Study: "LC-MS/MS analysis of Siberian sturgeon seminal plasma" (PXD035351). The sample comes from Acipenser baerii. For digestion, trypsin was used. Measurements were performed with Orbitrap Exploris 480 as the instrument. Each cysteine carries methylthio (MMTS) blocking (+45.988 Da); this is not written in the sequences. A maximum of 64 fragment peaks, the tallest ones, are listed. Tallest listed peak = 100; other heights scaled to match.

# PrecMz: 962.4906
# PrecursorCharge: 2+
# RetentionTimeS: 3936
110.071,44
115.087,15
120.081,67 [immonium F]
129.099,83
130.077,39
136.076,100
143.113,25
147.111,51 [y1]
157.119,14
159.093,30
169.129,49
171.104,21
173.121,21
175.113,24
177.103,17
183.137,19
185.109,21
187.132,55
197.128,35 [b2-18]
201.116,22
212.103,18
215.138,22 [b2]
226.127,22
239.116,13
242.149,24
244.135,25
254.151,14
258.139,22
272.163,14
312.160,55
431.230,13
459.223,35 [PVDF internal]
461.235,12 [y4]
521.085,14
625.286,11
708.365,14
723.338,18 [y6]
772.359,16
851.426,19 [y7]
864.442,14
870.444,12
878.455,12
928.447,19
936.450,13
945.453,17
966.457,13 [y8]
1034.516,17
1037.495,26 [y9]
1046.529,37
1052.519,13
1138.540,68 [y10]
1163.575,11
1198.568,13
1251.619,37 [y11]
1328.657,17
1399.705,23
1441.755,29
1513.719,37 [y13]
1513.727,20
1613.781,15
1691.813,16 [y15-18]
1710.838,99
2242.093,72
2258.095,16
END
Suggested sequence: TLPVDFITADKFDENAK (confident)
Molecular formula: C87H134N20O29
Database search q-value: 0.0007
Termini: one end was not made by the enzyme
Residues the ladder does not order: T1-L2, P3-V4, D5-F6, F12-D13, E14-A16